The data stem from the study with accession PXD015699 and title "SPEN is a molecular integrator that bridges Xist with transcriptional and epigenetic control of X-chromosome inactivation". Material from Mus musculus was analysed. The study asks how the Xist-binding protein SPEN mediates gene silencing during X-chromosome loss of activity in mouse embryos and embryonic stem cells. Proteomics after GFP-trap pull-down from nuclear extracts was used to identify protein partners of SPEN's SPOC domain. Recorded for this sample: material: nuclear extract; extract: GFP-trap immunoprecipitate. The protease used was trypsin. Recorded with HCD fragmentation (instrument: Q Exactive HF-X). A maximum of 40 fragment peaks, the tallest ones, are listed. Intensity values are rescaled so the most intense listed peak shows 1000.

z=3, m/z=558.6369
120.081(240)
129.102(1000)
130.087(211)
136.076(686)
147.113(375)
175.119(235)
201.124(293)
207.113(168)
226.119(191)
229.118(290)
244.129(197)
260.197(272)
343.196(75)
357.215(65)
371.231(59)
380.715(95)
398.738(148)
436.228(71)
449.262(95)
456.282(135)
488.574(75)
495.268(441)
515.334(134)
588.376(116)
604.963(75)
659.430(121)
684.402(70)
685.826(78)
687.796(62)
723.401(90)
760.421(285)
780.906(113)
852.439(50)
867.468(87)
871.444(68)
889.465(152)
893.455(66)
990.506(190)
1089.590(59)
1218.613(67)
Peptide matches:
#1 IDKVEVTEGDAKEIK, 99%
Formula: C72H124N18O27
Precursor error: +0.3 ppm
Cleavages seen: 11 of 14
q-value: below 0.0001
Organism: Mus musculus
Order taken from the database: G9-D10, A11-E13
Assignments:
120.081(240) (?)
129.102(1000) (y1-H2O)
130.087(211) (y1-NH3)
136.076(686) (?)
147.113(375) (y1)
175.119(235) (?)
201.124(293) (a2)
207.113(168) (?)
226.119(191) (?)
229.118(290) (b2)
244.129(197) (DK internal)
260.197(272) (y2)
343.196(75) (y6-H2O++)
357.215(65) (b3)
371.231(59) (y3-H2O)
380.715(95) (y7++)
398.738(148) (?)
436.228(71) (y8-H2O++)
449.262(95) (?)
456.282(135) (b4)
488.574(75) (?)
495.268(441) (?)
515.334(134) (?)
588.376(116) (y5)
604.963(75) (?)
659.430(121) (?)
684.402(70) (b6)
685.826(78) (?)
687.796(62) (?)
723.401(90) (y13++)
760.421(285) (y7)
780.906(113) (y14++)
852.439(50) (?)
867.468(87) (?)
871.444(68) (y8-H2O)
889.465(152) (y8)
893.455(66) (?)
990.506(190) (y9)
1089.590(59) (y10)
1218.613(67) (y11)